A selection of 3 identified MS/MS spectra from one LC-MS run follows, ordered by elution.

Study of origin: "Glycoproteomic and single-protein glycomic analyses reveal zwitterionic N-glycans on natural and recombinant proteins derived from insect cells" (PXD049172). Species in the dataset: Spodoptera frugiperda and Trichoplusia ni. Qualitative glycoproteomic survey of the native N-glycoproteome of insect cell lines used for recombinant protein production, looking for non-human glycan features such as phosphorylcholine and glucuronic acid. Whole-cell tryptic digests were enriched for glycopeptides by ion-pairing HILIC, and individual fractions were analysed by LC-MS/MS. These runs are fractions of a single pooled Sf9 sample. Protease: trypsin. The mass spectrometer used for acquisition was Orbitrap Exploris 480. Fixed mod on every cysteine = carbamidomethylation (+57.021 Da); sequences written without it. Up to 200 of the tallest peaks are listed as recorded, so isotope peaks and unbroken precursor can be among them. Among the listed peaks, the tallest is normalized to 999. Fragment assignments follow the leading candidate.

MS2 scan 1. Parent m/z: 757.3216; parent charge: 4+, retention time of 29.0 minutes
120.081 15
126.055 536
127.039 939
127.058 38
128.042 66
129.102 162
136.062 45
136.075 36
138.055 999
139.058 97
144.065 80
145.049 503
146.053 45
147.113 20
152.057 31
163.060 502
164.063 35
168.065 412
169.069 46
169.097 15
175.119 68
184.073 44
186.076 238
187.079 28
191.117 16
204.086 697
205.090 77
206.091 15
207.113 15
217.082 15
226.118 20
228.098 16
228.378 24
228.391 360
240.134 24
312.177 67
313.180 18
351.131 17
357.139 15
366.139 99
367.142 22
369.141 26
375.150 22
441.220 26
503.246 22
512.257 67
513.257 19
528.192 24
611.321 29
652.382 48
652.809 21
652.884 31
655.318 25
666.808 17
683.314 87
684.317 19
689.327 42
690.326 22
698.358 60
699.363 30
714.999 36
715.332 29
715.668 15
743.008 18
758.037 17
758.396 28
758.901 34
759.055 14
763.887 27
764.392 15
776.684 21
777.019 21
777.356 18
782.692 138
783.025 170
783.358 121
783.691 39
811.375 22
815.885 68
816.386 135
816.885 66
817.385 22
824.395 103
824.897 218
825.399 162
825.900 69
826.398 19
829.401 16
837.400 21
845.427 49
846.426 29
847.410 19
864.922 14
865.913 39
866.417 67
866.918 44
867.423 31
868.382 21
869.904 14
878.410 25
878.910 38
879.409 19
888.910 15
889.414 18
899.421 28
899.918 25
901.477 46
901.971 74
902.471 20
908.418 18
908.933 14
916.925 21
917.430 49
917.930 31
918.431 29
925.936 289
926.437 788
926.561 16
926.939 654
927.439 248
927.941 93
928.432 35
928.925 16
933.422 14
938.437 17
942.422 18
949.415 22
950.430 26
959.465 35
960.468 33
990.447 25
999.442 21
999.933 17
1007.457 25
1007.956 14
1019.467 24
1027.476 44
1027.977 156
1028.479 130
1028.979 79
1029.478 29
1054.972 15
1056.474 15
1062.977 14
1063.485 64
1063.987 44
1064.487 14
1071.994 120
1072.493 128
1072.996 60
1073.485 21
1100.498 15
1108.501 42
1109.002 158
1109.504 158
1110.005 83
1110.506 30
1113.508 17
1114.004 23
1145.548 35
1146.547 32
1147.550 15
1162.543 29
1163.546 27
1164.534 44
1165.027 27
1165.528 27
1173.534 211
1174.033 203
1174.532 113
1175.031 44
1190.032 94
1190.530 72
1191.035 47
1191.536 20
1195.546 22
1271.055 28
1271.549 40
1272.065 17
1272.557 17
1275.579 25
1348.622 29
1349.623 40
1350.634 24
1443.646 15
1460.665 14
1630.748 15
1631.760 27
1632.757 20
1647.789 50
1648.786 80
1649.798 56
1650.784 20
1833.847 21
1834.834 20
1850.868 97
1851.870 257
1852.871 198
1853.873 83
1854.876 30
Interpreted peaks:
175.119,y1 +R
312.177,y2 +H
441.220,y3 +E
512.257,y4 +A
611.321,y5 +V
698.358,y6 +S
845.427,y7 +F
959.465,y8 +N
1145.548,y9 +W
375.150,b4
503.246,b5 +K
689.327,b6 +W
950.430,b8 +NF
228.098,b3-18
138.055,HexNAc fragment oxonium
144.065,HexNAc fragment oxonium
168.065,HexNAc-2H2O oxonium
186.076,HexNAc-H2O oxonium
204.086,HexNAc oxonium
366.139,HexHexNAc oxonium
528.192,Hex2HexNAc oxonium
824.395,Y0^2
925.936,Y1^2
1027.476,Y2^2
1108.501,Y3^2
1647.789,Y0
1850.868,Y1
120.081,imm(F)
139.058,HexNAc fragment oxonium 13C
169.069,HexNAc-2H2O oxonium 13C
187.079,HexNAc-H2O oxonium 13C
205.090,HexNAc oxonium 13C
206.091,HexNAc oxonium 13C2
313.180,y2 13C
367.142,HexHexNAc oxonium 13C
513.257,y4 13C
690.326,b6 13C
699.363,y6 13C
846.426,y7 13C
960.468,y8 13C
1146.547,y9 13C
1147.550,y9 13C2
1648.786,Y0 13C
1649.798,Y0 13C2
Match: TGSEKWN[+1378.4757]FSVAEHR, 0.90
Formula: C124H192N24O63; Theoretical neutral mass: 3025.2558 Da

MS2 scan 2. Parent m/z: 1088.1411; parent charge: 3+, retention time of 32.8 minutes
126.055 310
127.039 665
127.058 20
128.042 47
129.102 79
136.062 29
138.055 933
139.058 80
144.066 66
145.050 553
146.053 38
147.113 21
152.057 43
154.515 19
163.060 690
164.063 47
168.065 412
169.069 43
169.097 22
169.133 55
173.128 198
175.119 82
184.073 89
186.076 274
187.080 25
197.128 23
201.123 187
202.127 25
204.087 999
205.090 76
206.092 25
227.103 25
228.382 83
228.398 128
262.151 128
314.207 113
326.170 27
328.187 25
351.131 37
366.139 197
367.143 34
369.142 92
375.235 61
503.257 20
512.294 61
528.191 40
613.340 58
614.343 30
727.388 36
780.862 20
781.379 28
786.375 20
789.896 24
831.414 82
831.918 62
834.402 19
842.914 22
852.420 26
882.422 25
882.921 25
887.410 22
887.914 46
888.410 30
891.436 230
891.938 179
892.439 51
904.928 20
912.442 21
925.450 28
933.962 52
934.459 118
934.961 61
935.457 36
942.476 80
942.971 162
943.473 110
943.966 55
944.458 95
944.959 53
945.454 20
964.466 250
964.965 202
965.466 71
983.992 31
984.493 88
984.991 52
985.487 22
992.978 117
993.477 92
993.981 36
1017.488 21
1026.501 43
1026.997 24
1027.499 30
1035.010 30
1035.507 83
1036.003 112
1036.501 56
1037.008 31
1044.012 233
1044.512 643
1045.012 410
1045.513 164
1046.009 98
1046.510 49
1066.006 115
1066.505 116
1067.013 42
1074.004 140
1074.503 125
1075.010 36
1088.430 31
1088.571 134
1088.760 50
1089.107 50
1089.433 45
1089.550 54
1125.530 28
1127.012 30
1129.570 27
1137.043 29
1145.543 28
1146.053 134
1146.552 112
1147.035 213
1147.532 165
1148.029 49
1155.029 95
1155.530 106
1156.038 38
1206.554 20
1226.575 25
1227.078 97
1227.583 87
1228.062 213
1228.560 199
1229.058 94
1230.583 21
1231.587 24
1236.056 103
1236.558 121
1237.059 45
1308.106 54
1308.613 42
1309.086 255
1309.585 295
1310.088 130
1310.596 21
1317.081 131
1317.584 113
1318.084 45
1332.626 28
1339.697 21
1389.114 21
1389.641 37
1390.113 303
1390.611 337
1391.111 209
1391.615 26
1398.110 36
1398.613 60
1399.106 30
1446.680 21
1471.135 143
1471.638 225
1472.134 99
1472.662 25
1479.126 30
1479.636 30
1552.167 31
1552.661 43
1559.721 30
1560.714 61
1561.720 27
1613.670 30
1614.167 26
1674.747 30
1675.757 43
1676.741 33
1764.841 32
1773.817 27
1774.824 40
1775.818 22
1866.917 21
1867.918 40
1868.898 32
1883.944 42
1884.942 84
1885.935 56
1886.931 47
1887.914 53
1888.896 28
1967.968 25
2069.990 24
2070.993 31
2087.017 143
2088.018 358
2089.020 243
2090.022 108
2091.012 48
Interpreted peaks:
175.119,y1 +R
262.151,y2 +S
375.235,y3 +I
512.294,y4 +H
613.340,y5 +T
727.388,y6 +N
201.123,b2 +TV
314.207,b3 +I
173.128,a2
138.055,HexNAc fragment oxonium
144.066,HexNAc fragment oxonium
168.065,HexNAc-2H2O oxonium
186.076,HexNAc-H2O oxonium
204.087,HexNAc oxonium
366.139,HexHexNAc oxonium
528.191,Hex2HexNAc oxonium
942.476,Y0^2
1044.012,Y1^2
1145.543,Y2^2
1226.575,Y3^2
1883.944,Y0
2087.017,Y1
328.187,int(IVD)
139.058,HexNAc fragment oxonium 13C
169.069,HexNAc-2H2O oxonium 13C
187.080,HexNAc-H2O oxonium 13C
202.127,b2 13C
205.090,HexNAc oxonium 13C
206.092,HexNAc oxonium 13C2
367.143,HexHexNAc oxonium 13C
614.343,y5 13C
942.971,Y0^2 13C
943.473,Y0^2 13C2
1884.942,Y0 13C
1885.935,Y0 13C2
1886.931,Y0 13C3
Match: TVIVDNNTWNNTHISR with an N-glycan of composition HexNAc2Hex6 (+1378.476 Da) (unlocalised), 0.90

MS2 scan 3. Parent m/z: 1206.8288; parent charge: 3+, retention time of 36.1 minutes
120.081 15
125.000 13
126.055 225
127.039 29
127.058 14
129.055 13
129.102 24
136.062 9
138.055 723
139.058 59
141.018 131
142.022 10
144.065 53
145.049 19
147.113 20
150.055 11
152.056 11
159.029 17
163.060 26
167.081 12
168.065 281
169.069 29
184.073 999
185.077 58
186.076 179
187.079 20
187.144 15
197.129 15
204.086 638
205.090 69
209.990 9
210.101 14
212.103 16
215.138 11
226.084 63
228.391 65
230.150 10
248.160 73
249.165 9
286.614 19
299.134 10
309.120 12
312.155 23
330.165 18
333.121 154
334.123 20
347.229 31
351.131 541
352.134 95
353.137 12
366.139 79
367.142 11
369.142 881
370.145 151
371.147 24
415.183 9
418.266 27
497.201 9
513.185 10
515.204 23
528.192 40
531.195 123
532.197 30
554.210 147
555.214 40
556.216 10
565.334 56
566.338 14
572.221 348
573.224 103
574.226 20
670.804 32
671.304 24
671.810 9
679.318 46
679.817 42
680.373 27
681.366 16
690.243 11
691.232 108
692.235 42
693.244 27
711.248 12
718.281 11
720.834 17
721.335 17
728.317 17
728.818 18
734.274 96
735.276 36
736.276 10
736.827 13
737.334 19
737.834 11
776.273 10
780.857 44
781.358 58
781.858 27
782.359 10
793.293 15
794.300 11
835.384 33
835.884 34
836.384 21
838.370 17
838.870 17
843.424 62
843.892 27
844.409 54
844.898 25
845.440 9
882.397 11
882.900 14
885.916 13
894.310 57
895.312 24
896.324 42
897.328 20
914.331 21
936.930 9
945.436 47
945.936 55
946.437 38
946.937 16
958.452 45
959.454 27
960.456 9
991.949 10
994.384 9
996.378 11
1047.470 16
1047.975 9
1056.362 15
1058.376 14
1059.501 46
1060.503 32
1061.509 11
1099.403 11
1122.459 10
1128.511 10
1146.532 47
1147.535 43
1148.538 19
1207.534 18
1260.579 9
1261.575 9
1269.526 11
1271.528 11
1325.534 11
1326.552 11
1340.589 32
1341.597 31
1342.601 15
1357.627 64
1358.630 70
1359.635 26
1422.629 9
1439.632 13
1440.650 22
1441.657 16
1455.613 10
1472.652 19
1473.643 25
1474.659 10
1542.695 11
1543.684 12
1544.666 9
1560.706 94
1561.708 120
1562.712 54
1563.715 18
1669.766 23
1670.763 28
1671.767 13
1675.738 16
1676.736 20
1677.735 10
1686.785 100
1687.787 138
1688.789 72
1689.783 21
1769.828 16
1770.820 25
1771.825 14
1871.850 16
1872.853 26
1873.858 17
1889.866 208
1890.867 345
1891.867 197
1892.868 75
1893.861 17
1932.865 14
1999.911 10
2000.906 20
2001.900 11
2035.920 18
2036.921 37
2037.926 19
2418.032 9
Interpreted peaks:
147.113,y1 +K
248.160,y2 +T
347.229,y3 +V
418.266,y4 +A
565.334,y5 +F
843.424,y7 +YD
958.452,y8 +D
1059.501,y9 +T
1146.532,y10 +S
1357.627,y12 +PN
679.318,y12^2
1472.652,y13 +D
736.827,y13^2
330.165,b3 +LTD
1439.632,b13
129.102,y1-18
230.150,y2-18
670.804,y12-17^2
728.317,y13-17^2
197.129,b2-18
312.155,b3-18
187.144,a2
138.055,HexNAc fragment oxonium
144.065,HexNAc fragment oxonium
168.065,HexNAc-2H2O oxonium
186.076,HexNAc-H2O oxonium
204.086,HexNAc oxonium
366.139,HexHexNAc oxonium
528.192,Hex2HexNAc oxonium
843.892,Y0^2
945.436,Y1^2
1686.785,Y0
1889.866,Y1
2035.920,Y1+Fuc
299.134,int(PNS)
497.201,int(YDFA)
120.081,imm(F)
139.058,HexNAc fragment oxonium 13C
169.069,HexNAc-2H2O oxonium 13C
187.079,HexNAc-H2O oxonium 13C
205.090,HexNAc oxonium 13C
249.165,y2 13C
367.142,HexHexNAc oxonium 13C
566.338,y5 13C
671.304,y12-17^2 13C
671.810,y12-17^2 13C2
679.817,y12^2 13C
728.818,y13-17^2 13C
737.334,y13^2 13C
737.834,y13^2 13C2
945.936,Y1^2 13C
946.437,Y1^2 13C2
946.937,Y1^2 13C3
959.454,y8 13C
960.456,y8 13C2
1060.503,y9 13C
1061.509,y9 13C2
1147.535,y10 13C
1148.538,y10 13C2
1358.630,y12 13C
1359.635,y12 13C2
1473.643,y13 13C
1474.659,y13 13C2
1687.787,Y0 13C
1688.789,Y0 13C2
1689.783,Y0 13C3
1890.867,Y1 13C
1891.867,Y1 13C2
1892.868,Y1 13C3
2036.921,Y1+Fuc 13C
2037.926,Y1+Fuc 13C2
Match: LTDPN[+1930.6923]STDYDFAVTK isolated at M+1, 0.90
Formula: C148H233N21O82; Theoretical neutral mass: 3616.4708 Da